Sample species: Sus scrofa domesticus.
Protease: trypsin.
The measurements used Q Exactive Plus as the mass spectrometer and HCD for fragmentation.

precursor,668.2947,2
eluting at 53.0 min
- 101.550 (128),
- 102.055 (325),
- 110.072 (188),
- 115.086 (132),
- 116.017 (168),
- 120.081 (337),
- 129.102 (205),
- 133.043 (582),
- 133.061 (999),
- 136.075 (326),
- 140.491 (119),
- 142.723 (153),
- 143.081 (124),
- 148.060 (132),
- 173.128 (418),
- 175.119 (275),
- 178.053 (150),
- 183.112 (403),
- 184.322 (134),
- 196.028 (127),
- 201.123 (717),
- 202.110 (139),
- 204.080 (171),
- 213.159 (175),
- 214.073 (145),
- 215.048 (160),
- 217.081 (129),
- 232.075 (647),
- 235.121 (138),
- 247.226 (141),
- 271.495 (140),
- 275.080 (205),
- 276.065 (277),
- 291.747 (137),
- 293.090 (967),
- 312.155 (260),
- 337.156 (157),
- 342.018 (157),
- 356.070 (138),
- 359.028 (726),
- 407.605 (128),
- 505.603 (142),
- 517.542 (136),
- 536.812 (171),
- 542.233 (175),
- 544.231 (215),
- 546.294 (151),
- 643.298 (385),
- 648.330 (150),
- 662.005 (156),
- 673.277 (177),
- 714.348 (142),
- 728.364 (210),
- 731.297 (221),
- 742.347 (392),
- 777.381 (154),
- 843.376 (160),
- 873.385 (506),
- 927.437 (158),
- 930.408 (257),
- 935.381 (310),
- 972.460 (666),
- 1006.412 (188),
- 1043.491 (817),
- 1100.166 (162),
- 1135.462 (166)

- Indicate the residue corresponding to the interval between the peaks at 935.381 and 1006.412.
  A residue mass of 71.037, that of alanine (A), matches the observed gap of 71.031.

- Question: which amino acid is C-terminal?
  Asparagine, N.

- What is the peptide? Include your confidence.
  LSEAGFHMVAC(+57.02)N (0.99)

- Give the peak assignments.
  133.061: y1 | 293.090: y2 | 1043.491: b10 | 201.123: b2 | 972.460: b9 | 232.075: internal AC(+57.02) | 133.043: immonium C(cam) | 873.385: b8 | 173.128: a2 | 183.112: b2-H2O | 742.347: b7 | 120.081: immonium F | 102.055: immonium E | 935.381: y8 | 276.065: y2-NH3 | 312.155: b3-H2O | 731.297: y6 | 275.080: y2-H2O | 110.072: immonium H | 1006.412: y9 | 204.080: internal AC(+57.02)-CO | 1135.462: y10 | 217.081: internal SE

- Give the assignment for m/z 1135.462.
  m/z: 1135.462 | Ion: y10 | Description: the last 10 residues (EAGFHMVACN), charge 1+

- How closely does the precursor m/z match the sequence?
  m/z (calc) = 668.2946; error = +0.1 ppm.

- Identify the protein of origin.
  BTB domain-containing protein (A0A8D0U821), residues 287 to 298 (shared; other genes: 5).

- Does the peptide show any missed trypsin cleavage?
  It has none.